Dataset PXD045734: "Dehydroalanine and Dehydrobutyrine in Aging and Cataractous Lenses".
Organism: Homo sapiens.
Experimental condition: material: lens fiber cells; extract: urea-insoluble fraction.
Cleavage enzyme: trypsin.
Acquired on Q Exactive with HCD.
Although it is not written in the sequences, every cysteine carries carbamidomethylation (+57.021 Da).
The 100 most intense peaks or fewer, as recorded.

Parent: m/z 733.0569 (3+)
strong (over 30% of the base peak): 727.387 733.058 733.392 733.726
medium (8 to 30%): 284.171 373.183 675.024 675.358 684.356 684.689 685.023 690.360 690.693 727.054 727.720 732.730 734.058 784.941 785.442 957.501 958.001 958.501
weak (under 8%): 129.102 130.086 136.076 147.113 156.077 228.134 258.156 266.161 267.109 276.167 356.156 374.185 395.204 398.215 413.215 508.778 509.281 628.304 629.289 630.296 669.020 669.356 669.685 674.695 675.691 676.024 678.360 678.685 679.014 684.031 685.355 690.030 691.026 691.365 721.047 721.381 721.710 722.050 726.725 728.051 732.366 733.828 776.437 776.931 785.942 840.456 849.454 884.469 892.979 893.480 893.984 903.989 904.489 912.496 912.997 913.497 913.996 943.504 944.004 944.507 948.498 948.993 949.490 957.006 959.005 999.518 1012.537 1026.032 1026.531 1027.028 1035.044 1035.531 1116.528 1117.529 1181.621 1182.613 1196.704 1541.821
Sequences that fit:
1. RTDSLSSLRPIKVDSQ(+0.98)EHK: very strong
Mods: deamidation on Q16
Precursor mass error: -0.4 ppm
Bonds covered: 8 of 18
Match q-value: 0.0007
From protein: Beta-crystallin B2 (CRYBB2, P43320)
Position in protein: 90-108
Species: Homo sapiens
Observed mass: 2196.149 Da
Peaks accounted for:
  129.10 y1-H2O
  130.09 y1-NH3
  147.11 y1
  258.16 b2
  266.16 y2-H2O
  267.11 EH internal
  284.17 y2
  356.16 b3-NH3
  373.18 b3
  374.19 b3 13C
  395.20 y3-H2O
  413.22 y3
  508.78 b9^2
  509.28 b9^2 13C
  629.29 y5
  630.30 y5 13C
  669.36 y11^2
  727.05 precursor-H2O^3
  727.39 precursor-H2O^3 13C
  727.72 precursor-H2O^3 13C2
  728.05 precursor-H2O^3 13C3
  733.06 precursor^3
  733.39 precursor^3 13C
  733.73 precursor^3 13C2
  734.06 precursor^3 13C3
  776.44 b14-NH3^2
  776.93 b14-NH3^2 13C
  784.94 b14^2
  785.44 b14^2 13C
  785.94 b14^2 13C2
  884.47 b16-NH3^2
  892.98 b16^2
  893.48 b16^2 13C
  893.98 b16^2 13C2
  903.99 y16-H2O^2
  904.49 y16-H2O^2 13C
  913.00 y16^2
  913.50 y16^2 13C
  914.00 y16^2 13C2
  948.50 b17-H2O^2
  948.99 b17-NH3^2
  949.49 b17-NH3^2 13C
  957.50 b17^2
  958.00 b17^2 13C
  958.50 b17^2 13C2
  959.01 b17^2 13C3
  999.52 b9-NH3
  1026.03 b18^2
  1026.53 b18^2 13C
  1027.03 b18^2 13C2
  1181.62 y10